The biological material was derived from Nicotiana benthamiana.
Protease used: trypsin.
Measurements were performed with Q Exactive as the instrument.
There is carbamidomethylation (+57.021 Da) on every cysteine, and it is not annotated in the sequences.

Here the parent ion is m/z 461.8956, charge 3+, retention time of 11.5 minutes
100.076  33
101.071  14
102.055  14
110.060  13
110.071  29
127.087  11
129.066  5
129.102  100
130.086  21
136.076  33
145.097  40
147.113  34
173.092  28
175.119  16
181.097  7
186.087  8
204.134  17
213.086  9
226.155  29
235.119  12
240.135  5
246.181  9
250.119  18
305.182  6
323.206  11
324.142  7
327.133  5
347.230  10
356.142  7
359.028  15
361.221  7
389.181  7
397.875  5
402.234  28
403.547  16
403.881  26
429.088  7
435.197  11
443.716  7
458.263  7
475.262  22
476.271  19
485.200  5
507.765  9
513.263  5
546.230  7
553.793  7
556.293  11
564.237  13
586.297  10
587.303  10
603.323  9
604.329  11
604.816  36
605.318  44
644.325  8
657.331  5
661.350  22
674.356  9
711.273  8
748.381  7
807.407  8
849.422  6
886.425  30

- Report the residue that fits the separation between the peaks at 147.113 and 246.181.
  For a gap of 99.068, the match is valine (V), with residue mass 99.068.

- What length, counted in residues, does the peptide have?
  12 residues in total.

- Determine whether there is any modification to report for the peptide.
  None.

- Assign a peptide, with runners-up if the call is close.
  NYKETSGQETVK, 99%

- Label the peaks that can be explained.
  Imm-Q 101.071
Imm-E 102.055
y1-H2O 129.102
y1-NH3 130.086
Imm-Y 136.076
y1 147.113
y2 246.181
a2 250.119
y3 347.230
b3-NH3 389.181
y4-H2O 458.263
y4 476.271
y10 2+ 553.793
y5-NH3 587.303
y5 604.329
y6-NH3 644.325
y6 661.350
y7 748.381
y8 849.422

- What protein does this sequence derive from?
  Proteasome subunit alpha type (LOC104242240, A0A1U7XU73, Nicotiana sylvestris), residues 177 to 188; it is shared, with other genes numbering 5.

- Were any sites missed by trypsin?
  Yes, 1; the enzyme did not cut after K3.

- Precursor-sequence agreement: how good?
  Calculated m/z 461.8965 implies an error of -2.0 ppm.